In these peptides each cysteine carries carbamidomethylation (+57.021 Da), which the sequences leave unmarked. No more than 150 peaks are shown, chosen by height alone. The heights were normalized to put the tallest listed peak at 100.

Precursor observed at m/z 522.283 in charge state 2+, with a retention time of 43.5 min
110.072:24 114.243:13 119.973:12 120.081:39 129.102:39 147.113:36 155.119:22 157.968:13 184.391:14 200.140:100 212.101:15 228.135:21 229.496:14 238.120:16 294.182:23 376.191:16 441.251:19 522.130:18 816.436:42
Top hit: NILFDFFK
Probability correct: 0.95
Mods: none
Elemental formula: C53H74N10O12
Theoretical neutral mass: 1042.5488 Da
Matched intensity: 68%
Bond coverage: 4 of 7
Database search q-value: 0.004
Precursor neutral mass: 1042.551 Da
Residues the ladder does not order: N1-I2, L3-D5
Assigned peaks: immonium F = 120.081 | y1-H2O = 129.102 | y1 = 147.113 | a2 = 200.140 | b2 = 228.135 | y2 = 294.182 | internal LFD = 376.191 | y3 = 441.251 | y6 = 816.436

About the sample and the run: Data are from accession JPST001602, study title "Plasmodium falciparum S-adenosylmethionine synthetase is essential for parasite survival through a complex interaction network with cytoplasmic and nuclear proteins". Experimental condition: organism: Plasmodium falciparum; strain: NF54; extract: streptavidin pull-down of biotinylated proteins; method: nanoLC-MS/MS Orbitrap Exploris 480 DDA positive mode. The proteins had been digested by trypsin. These are HCD spectra.